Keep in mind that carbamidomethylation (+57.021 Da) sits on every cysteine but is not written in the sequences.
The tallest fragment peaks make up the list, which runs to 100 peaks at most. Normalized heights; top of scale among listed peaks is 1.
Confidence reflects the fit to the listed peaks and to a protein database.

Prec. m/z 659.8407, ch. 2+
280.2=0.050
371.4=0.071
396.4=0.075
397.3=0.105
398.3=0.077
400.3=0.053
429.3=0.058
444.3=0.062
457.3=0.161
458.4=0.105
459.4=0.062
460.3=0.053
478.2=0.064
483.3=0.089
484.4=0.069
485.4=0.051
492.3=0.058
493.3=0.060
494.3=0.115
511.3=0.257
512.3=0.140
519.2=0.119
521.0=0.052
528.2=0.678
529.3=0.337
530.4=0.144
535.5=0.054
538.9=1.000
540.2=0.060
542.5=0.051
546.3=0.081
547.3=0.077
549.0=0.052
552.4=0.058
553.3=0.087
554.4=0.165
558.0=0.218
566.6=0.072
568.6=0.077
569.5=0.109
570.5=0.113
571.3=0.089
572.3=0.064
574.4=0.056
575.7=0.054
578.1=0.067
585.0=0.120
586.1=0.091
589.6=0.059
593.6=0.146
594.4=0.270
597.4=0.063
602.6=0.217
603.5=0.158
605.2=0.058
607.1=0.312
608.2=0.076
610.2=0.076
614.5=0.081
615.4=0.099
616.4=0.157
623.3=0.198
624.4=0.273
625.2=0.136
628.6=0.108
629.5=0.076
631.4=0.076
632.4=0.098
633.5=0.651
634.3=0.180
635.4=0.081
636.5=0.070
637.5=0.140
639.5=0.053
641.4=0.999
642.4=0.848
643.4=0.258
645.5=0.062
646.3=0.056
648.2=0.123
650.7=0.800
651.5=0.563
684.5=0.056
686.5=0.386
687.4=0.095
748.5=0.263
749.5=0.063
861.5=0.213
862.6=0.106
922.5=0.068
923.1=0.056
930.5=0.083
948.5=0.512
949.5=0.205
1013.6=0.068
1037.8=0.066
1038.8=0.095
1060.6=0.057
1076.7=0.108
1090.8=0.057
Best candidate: LEKSLDNGRTW, probability 0.99
Molecular formula: C57H91N17O19
Calculated monoisotopic mass: 1317.6677 Da
Error: -0.7 ppm
Cleavages seen: 6 of 10
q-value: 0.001
Protein match: Netrin-G2 (NTNG2, Q96CW9)
Observed mass: 1317.667 Da
Stretches of unproven order: L1-E2, N7-R9, T10-W11
Fragment assignments:
y9^2: 538.9
precursor-H2O^2: 650.7
y5: 633.5
y8: 948.5
b6: 686.5
y6: 748.5
y7: 861.5
y8 iso1: 949.5
y5 iso1: 634.3
b5-NH3: 554.4
y5-NH3: 616.4
y9: 1076.7
y7 iso1: 862.6
b4: 458.4
y5-H2O: 615.4
b6 iso1: 687.4
b5-H2O: 553.3
y8-H2O: 930.5
b3: 371.4
b9: 1013.6
y6 iso1: 749.5
y3-H2O: 444.3

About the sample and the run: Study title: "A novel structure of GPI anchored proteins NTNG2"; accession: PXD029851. The origin of the sample is Homo sapiens. Recorded for this sample: strain: Expi293F; material: purified protein from PI-PLC-released cell supernatant; genotype: transient expression of HA-NTNG2; extract: HA affinity purification, in-gel chymotrypsin digest. Digestion protease: chymotrypsin. MS instrument: LTQ Orbitrap Velos. Expect fragment mass errors of up to 0.5 m/z.